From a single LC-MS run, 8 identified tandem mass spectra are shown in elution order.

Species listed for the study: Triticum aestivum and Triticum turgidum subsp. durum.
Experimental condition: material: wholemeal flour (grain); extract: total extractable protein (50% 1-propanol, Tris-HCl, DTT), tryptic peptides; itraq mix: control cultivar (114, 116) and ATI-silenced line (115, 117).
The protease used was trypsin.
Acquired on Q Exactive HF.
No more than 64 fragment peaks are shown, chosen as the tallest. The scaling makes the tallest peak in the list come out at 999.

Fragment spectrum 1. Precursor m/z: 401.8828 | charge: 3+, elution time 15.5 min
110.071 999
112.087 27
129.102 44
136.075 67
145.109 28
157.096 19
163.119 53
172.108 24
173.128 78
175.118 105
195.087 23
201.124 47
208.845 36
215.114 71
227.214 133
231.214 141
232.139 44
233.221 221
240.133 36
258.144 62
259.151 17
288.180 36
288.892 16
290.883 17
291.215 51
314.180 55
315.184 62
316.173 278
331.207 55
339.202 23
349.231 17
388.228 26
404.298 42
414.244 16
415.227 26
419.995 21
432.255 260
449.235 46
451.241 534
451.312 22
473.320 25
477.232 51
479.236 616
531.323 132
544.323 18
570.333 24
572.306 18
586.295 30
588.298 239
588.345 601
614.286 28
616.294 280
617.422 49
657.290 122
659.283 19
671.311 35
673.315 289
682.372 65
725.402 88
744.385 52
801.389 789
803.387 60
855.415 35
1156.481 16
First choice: [iTRAQ4plex]-GGGYHGVTVGR
Reliability: 99%
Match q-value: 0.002 | Observed mass: 1202.627 Da | Stretches of unproven order: G1-G2
Matched peaks: 110.071 immonium H; 112.087 immonium R-NH3; 129.102 internal GV-CO; 136.075 immonium Y; 145.109 tag ion; 157.096 internal GV; 173.128 internal VT-CO; 175.118 y1+; 195.087 internal HG; 201.124 internal VT; 215.114 y2-NH3+; 232.139 y2+; 240.133 internal GVT-H2O; 258.144 internal GVT; 259.151 b2+; 288.180 a3+; 314.180 y3-NH3+; 316.173 b3+; 331.207 y3+; 414.244 y4-H2O+; 415.227 y4-NH3+; 432.255 y4+; 451.241 a4+; 479.236 b4+; 531.323 y5+; 570.333 y6-H2O+; 588.298 a5+; 588.345 y6+; 616.294 b5+; 673.315 b6+; 725.402 y7+; 855.415 b8-H2O+

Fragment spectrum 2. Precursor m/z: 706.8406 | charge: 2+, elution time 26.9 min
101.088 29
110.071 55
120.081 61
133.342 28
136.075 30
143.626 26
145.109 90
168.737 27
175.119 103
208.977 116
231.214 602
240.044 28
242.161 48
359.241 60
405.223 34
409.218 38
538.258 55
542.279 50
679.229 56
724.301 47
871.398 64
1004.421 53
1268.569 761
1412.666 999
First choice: [iTRAQ4plex]-PYHFGEESFR
Reliability: 90%
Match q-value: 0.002 | Observed mass: 1411.667 Da | Stretches of unproven order: F4-E6, S8-F9
Matched peaks: 110.071 immonium H; 120.081 immonium F; 136.075 immonium Y; 145.109 tag ion; 175.119 y1+; 242.161 b1+; 405.223 b2+; 409.218 y3+; 538.258 y4+; 542.279 b3+; 871.398 y7+; 1412.666 precursor+

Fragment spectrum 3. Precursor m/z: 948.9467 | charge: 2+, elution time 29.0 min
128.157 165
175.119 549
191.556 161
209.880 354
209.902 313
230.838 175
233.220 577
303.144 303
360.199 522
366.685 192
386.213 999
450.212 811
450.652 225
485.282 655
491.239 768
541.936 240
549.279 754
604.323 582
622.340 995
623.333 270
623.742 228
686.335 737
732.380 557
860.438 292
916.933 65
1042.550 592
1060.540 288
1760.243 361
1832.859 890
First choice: [iTRAQ4plex]-SQMLQQSIC[Methylthio]HVM[Oxidation]QR isolated at M+2
Reliability: 99%
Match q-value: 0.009 | Observed mass: 1895.879 Da (M+2 peak) | Stretches of unproven order: S1-Q2, S7-C9, M12-Q13
Matched peaks: 175.119 y1+; 360.199 b2+; 386.213 y3-CH4SO+; 450.212 y3+; 485.282 y4-CH4SO+; 491.239 b3+; 549.279 y4+; 604.323 b4+; 622.340 y5-CH4SO+; 686.335 y5+; 732.380 b5+; 860.438 b6+; 1042.550 b8-H2O+

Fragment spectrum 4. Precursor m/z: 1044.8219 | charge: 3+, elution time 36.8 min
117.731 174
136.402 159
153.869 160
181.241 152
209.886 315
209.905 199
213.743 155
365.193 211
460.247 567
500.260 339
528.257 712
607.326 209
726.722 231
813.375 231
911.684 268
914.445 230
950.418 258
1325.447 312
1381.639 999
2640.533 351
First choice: [iTRAQ4plex]-GYYPTSPQQSGQGQQPGQGQSGYFPTSR
Reliability: 90%
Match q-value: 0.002 | Observed mass: 3131.444 Da | Stretches of unproven order: G1-Y2, P4-S6, P7-Q15, P16-Q20, S21-Y23, P25-R28
Matched peaks: 365.193 b2+; 460.247 y4+; 500.260 a3+; 528.257 b3+; 607.326 y5+; 813.375 b6+; 914.445 y8+; 1381.639 y13+

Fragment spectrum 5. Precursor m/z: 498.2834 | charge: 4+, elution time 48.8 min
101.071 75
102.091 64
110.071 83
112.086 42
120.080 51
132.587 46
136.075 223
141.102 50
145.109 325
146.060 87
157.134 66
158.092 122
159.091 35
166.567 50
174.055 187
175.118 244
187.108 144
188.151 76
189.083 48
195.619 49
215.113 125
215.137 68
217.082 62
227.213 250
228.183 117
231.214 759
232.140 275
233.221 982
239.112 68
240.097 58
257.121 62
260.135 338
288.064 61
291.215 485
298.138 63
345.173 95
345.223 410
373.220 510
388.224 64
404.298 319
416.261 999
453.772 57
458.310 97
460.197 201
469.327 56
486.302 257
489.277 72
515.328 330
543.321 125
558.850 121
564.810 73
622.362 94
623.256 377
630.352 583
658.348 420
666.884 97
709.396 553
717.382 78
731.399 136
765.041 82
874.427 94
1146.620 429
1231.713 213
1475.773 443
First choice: [iTRAQ4plex]-DLLGDTDK[iTRAQ4plex]LTN[Deamidated]VALGR
Reliability: 99%
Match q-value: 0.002 | Observed mass: 1989.104 Da | Stretches of unproven order: none
Matched peaks: 112.086 immonium R-NH3; 145.109 tag ion; 158.092 y1-NH3+; 175.118 y1+; 215.113 y2-NH3+; 215.137 internal LT; 217.082 internal DT; 232.140 y2+; 260.135 b1+; 345.223 y3+; 373.220 b2+; 416.261 y4+; 458.310 a3+; 486.302 b3+; 489.277 internal TDK[iTRAQ4plex]; 515.328 y5+; 543.321 b4+; 558.850 y9++; 564.810 b8-H2O++; 630.352 y6+; 658.348 b5+; 666.884 y11++; 731.399 y7+; 874.427 b7+; 1146.620 b8+; 1231.713 y10+; 1475.773 b11+

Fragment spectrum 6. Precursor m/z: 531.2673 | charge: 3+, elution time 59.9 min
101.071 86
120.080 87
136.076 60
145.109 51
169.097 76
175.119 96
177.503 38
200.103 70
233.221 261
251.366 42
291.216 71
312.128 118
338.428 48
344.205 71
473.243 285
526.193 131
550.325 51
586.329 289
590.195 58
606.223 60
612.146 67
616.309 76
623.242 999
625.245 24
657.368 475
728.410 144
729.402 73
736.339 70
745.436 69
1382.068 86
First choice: [iTRAQ4plex]-AQQ[Deamidated]LAAQLPAMC[Methylthio]R
Reliability: 95%
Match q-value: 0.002 | Observed mass: 1590.780 Da | Stretches of unproven order: A1-Q2, A10-C12
Matched peaks: 101.071 immonium Q; 145.109 tag ion; 169.097 internal PA; 175.119 y1+; 200.103 internal AQ; 312.128 y5++; 344.205 b2+; 473.243 b3+; 526.193 y4+; 586.329 b4+; 606.223 y5-NH3+; 623.242 y5+; 657.368 b5+; 728.410 b6+; 736.339 y6+

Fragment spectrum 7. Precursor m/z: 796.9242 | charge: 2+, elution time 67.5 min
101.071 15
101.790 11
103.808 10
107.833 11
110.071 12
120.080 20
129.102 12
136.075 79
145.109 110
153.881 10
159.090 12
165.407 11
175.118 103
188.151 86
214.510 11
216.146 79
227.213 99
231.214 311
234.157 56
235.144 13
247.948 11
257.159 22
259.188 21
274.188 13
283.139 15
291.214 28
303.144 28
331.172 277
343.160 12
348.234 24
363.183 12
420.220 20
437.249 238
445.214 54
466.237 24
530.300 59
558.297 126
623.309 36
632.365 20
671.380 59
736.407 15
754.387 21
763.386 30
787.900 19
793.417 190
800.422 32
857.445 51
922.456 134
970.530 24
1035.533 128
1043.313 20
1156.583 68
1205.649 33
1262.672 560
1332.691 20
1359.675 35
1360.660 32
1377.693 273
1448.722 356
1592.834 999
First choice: [iTRAQ4plex]-AN[Deamidated]GGLIEGIADYVR
Reliability: 99%
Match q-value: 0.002 | Observed mass: 1591.834 Da | Stretches of unproven order: A10-D11
Matched peaks: 136.075 immonium Y; 145.109 tag ion; 175.118 y1+; 188.151 a1+; 216.146 b1+; 257.159 y2-NH3+; 274.188 y2+; 331.172 b2+; 343.160 internal N[Deamidated]GGL; 420.220 y3-NH3+; 437.249 y3+; 445.214 b4+; 530.300 a5+; 558.297 b5+; 623.309 y5+; 671.380 b6+; 793.417 y7+; 800.422 b7+; 857.445 b8+; 922.456 y8+; 970.530 b9+; 1035.533 y9+; 1156.583 b11+; 1205.649 y11+; 1262.672 y12+; 1359.675 y13-H2O+; 1360.660 y13-NH3+; 1377.693 y13+; 1592.834 precursor+

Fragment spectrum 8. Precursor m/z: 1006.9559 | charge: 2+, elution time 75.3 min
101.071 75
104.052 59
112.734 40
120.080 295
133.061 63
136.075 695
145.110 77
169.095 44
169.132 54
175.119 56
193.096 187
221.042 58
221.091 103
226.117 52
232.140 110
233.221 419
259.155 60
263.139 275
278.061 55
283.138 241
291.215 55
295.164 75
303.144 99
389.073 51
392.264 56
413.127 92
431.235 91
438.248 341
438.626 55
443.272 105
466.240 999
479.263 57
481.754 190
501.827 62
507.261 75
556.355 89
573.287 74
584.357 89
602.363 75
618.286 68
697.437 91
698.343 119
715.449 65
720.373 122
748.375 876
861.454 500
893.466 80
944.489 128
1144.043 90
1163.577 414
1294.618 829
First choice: [iTRAQ4plex]-SAYPGQITSNMFC[Methylthio]AGYL
Reliability: 90%
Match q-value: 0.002 | Observed mass: 2011.897 Da | Stretches of unproven order: A2-Y3, P4-Q6, T8-N10, F12-G15, Y16-L17
Matched peaks: 101.071 immonium Q; 104.052 immonium M; 120.080 immonium F; 136.075 immonium Y; 145.110 tag ion; 193.096 internal GY-CO; 221.042 internal C[Methylthio]A; 221.091 internal GY; 232.140 b1+; 278.061 internal C[Methylthio]AG; 283.138 internal PGQ; 295.164 y2+; 438.248 a3+; 466.240 b3+; 720.373 a6+; 748.375 b6+; 861.454 b7+; 944.489 b8-H2O+; 1163.577 b10+; 1294.618 b11+